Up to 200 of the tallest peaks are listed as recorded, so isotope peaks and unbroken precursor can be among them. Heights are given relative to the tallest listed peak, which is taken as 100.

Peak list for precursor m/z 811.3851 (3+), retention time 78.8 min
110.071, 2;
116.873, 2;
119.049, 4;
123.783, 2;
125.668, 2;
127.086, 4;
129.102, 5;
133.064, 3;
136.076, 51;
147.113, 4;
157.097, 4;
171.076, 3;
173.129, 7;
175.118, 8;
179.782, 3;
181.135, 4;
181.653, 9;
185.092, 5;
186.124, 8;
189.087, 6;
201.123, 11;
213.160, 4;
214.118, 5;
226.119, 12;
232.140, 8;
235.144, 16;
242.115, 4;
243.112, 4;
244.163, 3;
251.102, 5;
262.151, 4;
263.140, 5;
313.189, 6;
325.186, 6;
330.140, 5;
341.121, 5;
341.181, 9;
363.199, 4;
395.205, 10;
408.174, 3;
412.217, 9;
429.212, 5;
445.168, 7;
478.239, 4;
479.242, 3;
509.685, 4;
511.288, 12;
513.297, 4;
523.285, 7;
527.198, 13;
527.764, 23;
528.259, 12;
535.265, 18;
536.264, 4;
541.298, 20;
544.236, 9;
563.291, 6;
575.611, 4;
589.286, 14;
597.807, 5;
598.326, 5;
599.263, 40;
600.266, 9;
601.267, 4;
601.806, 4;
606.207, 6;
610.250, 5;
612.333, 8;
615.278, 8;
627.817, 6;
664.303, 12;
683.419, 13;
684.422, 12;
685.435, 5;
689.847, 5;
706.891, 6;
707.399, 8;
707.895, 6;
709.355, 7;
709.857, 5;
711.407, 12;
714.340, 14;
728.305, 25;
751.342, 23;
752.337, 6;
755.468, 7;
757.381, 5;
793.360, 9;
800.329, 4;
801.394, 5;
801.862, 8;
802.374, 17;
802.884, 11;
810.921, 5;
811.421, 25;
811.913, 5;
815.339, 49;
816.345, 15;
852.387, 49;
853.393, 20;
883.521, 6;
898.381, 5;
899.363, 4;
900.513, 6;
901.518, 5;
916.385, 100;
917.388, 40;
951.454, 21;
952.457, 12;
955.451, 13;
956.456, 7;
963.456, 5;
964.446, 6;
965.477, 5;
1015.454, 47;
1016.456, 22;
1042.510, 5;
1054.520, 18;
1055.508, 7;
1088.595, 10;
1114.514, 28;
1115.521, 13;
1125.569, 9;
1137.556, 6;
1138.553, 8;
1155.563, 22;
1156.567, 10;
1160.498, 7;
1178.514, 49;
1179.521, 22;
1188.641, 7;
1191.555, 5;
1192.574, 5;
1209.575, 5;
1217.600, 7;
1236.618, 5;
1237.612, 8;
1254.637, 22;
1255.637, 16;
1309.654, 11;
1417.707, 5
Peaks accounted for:
- y1+ +R, 175.118
- y2+ +G, 232.140
- y3+ +Y, 395.205
- y5+ +GM(ox), 599.263
- y6+ +E, 728.305
- y7+ +S, 815.339
- y7++, 408.174
- y8+ +T, 916.385
- y9+ +V, 1015.454
- y10+ +Y, 1178.514
- b2+ +LS, 201.123
- b6+, 541.298
- b7+ +A, 612.333
- b8+ +V, 711.407
- b13+, 1155.563
- b14+ +V, 1254.637
- b15+ +Y, 1417.707
- y4-CH4SO+, 478.239
- y5-CH4SO+, 535.265
- y6-CH4SO+, 664.303
- y8-CH4SO+, 852.387
- y8-H2O+, 898.381
- y8-NH3+, 899.363
- y9-CH4SO+, 951.454
- y10-CH4SO+, 1114.514
- y10-H2O+, 1160.498
- y14-H2O++, 751.342
- b6-H2O+, 523.285
- b13-H2O+, 1137.556
- b13-NH3+, 1138.553
- b14-H2O+, 1236.618
- b14-NH3+, 1237.612
- a2+, 173.129
- GV-CO internal, 129.102
- GV internal, 157.097
- TS-H2O internal, 171.076
- SP internal, 185.092
- NV-CO internal, 186.124
- TS internal, 189.087
- NV internal, 214.118
- VY-CO internal, 235.144
- PSG internal, 242.115
- VY internal, 263.140
- SAGN internal, 330.140
- PSGV internal, 341.181
- PSGVA internal, 412.217
- PSGVAV internal, 511.288
- immonium Y, 136.076
- y5-CH4SO+ isotope, 536.264
- y5+ isotope, 600.266
- y5+ 2nd isotope, 601.267
- y7+ isotope, 816.345
- y8-CH4SO+ isotope, 853.393
- y8+ isotope, 917.388
- y9-CH4SO+ isotope, 952.457
- y9+ isotope, 1016.456
- y10-CH4SO+ isotope, 1115.521
- b13+ isotope, 1156.567
- y10+ isotope, 1179.521
- b14+ isotope, 1255.637
Likeliest peptide: LSPSGVAVDSAGNVYVTSEGM(ox)YGR
Certainty: 0.99
Could also be: none in contention
Formula: C103H162N28O38S; Bond coverage: 14 of 23; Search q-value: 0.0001; Source protein: Serine/threonine-protein kinase PknD (pknD, P9WI79); Residues: 426-449; Species: Mycobacterium tuberculosis

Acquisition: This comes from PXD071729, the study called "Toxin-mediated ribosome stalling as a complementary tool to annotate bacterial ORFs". Taxon: Mycobacterium tuberculosis H37Rv. The peptides come from proteins digested with trypsin. Measured on Orbitrap Eclipse.